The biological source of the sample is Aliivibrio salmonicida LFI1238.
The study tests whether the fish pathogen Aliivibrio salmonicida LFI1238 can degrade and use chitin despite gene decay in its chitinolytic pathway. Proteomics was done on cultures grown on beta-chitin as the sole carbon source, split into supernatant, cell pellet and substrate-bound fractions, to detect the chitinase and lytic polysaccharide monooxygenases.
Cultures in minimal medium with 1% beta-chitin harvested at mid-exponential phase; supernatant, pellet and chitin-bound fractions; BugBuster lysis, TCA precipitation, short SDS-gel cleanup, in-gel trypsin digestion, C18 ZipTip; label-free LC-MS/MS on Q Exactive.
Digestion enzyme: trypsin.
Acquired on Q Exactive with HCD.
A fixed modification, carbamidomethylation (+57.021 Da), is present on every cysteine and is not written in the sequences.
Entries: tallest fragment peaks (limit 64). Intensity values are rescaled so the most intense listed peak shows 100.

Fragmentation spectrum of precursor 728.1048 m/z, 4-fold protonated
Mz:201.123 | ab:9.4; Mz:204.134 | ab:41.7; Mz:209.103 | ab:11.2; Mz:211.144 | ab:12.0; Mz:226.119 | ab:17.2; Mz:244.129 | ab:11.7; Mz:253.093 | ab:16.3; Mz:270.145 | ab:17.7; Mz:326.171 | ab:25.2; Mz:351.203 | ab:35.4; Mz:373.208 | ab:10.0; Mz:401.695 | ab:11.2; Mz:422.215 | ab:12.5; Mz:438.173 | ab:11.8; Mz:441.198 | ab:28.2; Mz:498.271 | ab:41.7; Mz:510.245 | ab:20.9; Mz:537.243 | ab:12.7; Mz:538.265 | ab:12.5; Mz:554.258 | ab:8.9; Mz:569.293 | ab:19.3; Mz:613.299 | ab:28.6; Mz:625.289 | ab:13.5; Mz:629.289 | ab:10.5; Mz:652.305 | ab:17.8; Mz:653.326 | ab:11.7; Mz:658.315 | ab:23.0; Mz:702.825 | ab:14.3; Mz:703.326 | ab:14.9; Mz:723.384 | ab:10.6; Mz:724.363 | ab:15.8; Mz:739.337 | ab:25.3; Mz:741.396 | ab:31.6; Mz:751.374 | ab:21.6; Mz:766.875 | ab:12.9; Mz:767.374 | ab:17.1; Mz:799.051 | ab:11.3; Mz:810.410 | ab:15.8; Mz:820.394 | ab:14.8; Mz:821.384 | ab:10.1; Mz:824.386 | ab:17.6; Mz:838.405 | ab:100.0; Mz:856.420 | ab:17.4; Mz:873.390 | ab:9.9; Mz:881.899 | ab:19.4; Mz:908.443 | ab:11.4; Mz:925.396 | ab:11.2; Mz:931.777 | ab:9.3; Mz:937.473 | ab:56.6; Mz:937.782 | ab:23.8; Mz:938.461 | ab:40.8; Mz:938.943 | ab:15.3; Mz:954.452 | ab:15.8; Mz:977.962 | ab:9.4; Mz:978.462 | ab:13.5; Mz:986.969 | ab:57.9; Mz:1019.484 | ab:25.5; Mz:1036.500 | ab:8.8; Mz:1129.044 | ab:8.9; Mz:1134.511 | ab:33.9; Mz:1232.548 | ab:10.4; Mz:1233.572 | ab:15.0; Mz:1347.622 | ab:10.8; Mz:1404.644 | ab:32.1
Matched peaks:
m/z 204.134: y2
m/z 209.103: int(HA)
m/z 211.144: int(PL)
m/z 244.129: int(DK)
m/z 253.093: int(DH)
m/z 270.145: b3-H2O
m/z 326.171: int(PLD)
m/z 351.203: y3
m/z 422.215: int(HANV)
m/z 438.173: int(DHAN)
m/z 441.198: int(PLDD)
m/z 498.271: y4
m/z 510.245: y8(2+)
m/z 538.265: int(KDFF)
m/z 569.293: int(PLDDK)
m/z 613.299: y5
m/z 653.326: b6
m/z 658.315: y17(3+)
m/z 702.825: y12(2+)
m/z 703.326: y12(2+) isotope
m/z 723.384: y6-H2O
m/z 724.363: b7
m/z 741.396: y6
m/z 766.875: y13(2+)
m/z 767.374: y13(2+) isotope
m/z 810.410: a8
m/z 820.394: b8-H2O
m/z 821.384: b8-NH3
m/z 824.386: y14(2+)
m/z 838.405: b8
m/z 856.420: y7
m/z 873.390: y15-NH3(2+)
m/z 881.899: y15(2+)
m/z 908.443: y24(3+)
m/z 937.473: b9
m/z 977.962: y17-H2O(2+)
m/z 978.462: y17-NH3(2+)
m/z 986.969: y17(2+)
m/z 1019.484: y8
m/z 1036.500: y18(2+)
m/z 1129.044: y20(2+)
m/z 1134.511: y9
m/z 1233.572: y10
m/z 1347.622: y11
m/z 1404.644: y12
Peptide candidates:
  VSTLDHANVPLDDKGNVDYDKDFFGK [confident]
PTMs: none
Precursor mass error: +0.7 ppm
Order not fixed by the main ion series: V1-S2, T3-H6, P10-L11, G25-K26